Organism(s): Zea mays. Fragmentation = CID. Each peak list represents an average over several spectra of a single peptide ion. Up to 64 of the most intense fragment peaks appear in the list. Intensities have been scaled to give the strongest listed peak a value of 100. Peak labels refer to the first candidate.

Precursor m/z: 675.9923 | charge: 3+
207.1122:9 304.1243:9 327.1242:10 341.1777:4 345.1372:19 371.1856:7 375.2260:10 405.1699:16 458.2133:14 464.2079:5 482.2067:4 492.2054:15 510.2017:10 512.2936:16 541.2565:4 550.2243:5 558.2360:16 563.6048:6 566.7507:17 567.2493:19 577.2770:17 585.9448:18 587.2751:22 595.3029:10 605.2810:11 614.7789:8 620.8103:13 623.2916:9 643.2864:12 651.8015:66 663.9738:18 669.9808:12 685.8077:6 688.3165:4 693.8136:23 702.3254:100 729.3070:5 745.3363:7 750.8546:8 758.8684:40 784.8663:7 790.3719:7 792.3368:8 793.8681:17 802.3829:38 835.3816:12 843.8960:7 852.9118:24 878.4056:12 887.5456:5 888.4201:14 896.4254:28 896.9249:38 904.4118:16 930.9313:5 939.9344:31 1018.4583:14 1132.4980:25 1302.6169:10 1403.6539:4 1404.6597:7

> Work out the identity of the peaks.
375.2260 y3 | 512.2936 y4 | 790.3719 y6 | 904.4118 y7 | 1018.4583 y8 | 1132.4980 y9 | 566.7507 y9²⁺ | 1302.6169 y11 | 651.8015 y11²⁺ | 1403.6539 y12 | 702.3254 y12²⁺ | 758.8684 y13²⁺ | 802.3829 y14²⁺ | 852.9118 y15²⁺ | 896.4254 y16²⁺ | 939.9344 y17²⁺ | 510.2017 b5 | 623.2916 b6 | 558.2360 y9-NH3²⁺ | 614.7789 y10-NH3²⁺ | 643.2864 y11-NH3²⁺ | 693.8136 y12-NH3²⁺ | 793.8681 y14-NH3²⁺ | 843.8960 y15-H2O²⁺ | 930.9313 y17-H2O²⁺ | 304.1243 b3-H2O | 405.1699 b4-H2O | 492.2054 b5-H2O | 605.2810 b6-H2O | 207.1122 a2 | 595.3029 a6 | 669.9808 precursor-H2O³⁺ | 567.2493 y9²⁺ M+1 | 896.9249 y16²⁺ M+1

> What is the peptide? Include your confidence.
FSSTSITGLNNNDYHISR, 0.99

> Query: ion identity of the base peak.
m/z 702.3254 is identified as y12²⁺, representing the last 12 residues (TGLNNNDYHISR), charge 2+.

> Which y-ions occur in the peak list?
y3, y4, y6, y7, y8, y9, y11, y12, y13, y14, y15, y16 and y17.